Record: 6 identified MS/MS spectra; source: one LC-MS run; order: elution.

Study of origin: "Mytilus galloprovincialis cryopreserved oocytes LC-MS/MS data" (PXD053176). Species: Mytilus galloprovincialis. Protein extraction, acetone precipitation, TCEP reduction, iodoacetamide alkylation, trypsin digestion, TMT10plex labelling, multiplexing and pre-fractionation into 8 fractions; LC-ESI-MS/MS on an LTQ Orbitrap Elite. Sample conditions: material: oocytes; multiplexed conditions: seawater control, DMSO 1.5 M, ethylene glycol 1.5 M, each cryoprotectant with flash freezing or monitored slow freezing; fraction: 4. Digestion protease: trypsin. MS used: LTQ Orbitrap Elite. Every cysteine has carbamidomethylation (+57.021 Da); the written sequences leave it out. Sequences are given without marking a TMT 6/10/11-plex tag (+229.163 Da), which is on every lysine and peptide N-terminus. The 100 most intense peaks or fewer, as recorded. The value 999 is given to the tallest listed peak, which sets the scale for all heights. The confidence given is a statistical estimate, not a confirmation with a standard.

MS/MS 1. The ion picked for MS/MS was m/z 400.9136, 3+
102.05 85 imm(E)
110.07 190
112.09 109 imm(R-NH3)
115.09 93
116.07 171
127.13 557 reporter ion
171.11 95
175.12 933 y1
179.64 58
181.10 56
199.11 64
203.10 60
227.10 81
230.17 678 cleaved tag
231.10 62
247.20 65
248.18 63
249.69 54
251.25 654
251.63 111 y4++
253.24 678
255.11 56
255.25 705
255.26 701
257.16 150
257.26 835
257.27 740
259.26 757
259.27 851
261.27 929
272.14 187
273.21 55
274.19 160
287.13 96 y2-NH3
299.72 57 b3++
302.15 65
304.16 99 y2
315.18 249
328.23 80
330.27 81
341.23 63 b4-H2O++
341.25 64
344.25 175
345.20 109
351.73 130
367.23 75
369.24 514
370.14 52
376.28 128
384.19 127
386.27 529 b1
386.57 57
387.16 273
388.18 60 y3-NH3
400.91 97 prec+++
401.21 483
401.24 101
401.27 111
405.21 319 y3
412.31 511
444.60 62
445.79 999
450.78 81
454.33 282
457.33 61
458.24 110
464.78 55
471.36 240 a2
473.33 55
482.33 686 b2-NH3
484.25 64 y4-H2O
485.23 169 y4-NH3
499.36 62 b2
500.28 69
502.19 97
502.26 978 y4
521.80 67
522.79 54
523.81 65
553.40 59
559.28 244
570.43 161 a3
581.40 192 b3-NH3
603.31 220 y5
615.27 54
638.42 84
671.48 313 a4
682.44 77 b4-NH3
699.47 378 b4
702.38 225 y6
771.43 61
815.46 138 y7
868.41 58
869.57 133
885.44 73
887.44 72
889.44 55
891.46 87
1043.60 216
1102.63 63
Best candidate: RIVTPTER
How sure: very strong
Precursor error: +0.0 ppm | Matched intensity: 34%

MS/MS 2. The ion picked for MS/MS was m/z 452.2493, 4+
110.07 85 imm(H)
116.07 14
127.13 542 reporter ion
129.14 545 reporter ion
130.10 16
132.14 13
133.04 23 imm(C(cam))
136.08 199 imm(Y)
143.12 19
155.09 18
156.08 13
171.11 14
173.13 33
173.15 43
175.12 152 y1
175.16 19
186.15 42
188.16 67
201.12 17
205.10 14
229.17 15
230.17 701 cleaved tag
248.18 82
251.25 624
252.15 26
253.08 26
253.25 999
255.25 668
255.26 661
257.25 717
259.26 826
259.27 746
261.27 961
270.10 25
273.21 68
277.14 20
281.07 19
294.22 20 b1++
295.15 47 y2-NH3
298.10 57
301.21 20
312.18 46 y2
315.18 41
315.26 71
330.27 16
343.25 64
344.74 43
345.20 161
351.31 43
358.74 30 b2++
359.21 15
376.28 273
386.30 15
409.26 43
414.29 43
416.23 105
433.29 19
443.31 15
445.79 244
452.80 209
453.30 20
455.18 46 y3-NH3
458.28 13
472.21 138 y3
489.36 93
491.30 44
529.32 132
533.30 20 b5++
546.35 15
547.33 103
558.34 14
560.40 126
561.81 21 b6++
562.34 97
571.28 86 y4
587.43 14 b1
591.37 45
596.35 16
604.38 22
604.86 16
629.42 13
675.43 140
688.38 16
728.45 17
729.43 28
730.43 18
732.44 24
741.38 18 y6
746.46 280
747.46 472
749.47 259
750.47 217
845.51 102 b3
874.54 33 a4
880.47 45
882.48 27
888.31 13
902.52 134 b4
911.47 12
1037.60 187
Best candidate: KEEGYGLVCHR
How sure: strong
Precursor error: +1.2 ppm | Matched intensity: 22%

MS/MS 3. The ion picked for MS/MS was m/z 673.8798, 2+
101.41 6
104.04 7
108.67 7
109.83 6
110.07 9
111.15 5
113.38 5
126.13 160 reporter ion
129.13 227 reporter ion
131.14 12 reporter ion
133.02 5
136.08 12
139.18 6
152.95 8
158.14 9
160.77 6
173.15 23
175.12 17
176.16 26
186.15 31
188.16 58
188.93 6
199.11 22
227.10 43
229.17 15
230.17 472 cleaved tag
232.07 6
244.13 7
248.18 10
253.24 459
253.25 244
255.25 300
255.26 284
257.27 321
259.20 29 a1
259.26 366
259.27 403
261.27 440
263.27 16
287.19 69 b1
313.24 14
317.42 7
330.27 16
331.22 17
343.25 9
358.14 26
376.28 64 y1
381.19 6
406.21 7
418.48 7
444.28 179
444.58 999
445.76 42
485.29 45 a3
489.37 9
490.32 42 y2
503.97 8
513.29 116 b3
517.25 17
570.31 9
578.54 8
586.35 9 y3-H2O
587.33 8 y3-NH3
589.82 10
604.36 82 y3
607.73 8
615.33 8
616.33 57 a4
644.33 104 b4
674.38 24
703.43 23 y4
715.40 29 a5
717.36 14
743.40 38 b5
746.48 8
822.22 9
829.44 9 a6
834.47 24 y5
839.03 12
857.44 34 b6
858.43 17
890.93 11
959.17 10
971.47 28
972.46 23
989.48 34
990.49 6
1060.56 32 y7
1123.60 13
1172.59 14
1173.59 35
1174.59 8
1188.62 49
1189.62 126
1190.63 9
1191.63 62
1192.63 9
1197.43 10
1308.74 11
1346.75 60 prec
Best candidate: GPEMVNNK
How sure: strong
Precursor error: +1.5 ppm | Matched intensity: 25%

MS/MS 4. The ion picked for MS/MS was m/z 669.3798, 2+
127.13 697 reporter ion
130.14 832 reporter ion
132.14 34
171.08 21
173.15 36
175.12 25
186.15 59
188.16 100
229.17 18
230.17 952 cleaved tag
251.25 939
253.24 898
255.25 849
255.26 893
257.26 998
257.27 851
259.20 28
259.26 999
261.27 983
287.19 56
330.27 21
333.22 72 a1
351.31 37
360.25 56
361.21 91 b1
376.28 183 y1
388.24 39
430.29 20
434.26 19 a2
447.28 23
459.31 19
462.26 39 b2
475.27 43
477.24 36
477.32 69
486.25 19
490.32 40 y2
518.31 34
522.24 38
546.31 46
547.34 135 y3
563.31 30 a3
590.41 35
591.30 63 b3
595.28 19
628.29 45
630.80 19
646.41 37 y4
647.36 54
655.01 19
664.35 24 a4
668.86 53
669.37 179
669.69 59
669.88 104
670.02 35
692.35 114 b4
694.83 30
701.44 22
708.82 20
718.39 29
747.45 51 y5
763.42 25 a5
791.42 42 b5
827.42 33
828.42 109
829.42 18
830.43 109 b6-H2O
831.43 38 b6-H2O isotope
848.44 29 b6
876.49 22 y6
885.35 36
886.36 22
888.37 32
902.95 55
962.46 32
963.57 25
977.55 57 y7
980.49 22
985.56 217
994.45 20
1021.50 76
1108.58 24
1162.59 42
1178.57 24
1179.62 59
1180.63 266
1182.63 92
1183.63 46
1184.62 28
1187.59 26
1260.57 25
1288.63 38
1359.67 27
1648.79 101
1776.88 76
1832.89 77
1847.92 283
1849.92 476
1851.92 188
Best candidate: MTETVGNK
How sure: strong
Precursor error: +1.8 ppm | Matched intensity: 24%

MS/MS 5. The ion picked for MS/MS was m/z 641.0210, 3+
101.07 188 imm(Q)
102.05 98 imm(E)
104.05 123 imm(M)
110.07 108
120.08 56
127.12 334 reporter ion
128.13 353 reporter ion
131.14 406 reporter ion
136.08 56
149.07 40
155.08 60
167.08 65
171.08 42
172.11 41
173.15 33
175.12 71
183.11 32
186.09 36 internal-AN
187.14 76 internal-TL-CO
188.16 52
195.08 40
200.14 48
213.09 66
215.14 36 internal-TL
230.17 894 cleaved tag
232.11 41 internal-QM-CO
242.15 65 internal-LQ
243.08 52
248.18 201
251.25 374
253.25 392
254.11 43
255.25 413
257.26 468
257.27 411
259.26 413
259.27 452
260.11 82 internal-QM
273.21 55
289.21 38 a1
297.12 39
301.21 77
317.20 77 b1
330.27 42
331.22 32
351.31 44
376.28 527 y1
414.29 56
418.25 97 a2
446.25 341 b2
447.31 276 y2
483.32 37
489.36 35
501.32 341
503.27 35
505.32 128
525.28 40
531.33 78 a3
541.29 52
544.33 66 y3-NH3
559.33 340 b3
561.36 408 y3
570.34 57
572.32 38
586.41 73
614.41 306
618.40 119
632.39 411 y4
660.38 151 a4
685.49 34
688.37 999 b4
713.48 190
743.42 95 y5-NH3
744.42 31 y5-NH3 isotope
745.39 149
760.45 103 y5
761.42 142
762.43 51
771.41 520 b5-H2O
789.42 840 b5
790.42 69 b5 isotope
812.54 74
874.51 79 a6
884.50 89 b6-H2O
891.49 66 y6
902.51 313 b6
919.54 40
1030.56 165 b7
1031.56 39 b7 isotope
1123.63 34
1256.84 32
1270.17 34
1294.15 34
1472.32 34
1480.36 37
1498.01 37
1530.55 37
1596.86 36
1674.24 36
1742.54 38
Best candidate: SELETLQMQANAK
How sure: very strong
Precursor error: +1.0 ppm | Matched intensity: 57%

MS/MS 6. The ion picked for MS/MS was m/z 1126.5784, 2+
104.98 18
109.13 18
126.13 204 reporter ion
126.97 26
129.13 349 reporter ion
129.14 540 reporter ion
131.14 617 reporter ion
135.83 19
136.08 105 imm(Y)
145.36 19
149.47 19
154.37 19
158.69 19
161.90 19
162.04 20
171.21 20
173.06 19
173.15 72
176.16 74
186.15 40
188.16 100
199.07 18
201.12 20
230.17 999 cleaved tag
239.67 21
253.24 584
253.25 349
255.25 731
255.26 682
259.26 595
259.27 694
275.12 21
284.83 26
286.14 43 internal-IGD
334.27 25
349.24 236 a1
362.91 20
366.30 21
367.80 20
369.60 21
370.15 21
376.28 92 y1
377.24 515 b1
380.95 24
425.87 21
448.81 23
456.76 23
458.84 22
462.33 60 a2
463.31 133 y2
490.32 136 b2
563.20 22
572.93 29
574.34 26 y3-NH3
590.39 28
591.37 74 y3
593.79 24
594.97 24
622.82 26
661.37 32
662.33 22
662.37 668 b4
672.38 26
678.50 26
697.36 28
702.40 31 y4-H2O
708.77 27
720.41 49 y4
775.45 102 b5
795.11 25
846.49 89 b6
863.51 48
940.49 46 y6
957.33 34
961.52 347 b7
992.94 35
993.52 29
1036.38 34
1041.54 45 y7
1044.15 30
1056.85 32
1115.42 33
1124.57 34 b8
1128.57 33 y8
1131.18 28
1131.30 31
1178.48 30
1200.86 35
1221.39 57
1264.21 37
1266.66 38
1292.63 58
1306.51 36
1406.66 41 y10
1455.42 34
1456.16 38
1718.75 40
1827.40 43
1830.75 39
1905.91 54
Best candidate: FIGDLADYSTGYEQSK
How sure: very strong
Precursor error: +0.4 ppm | Matched intensity: 50%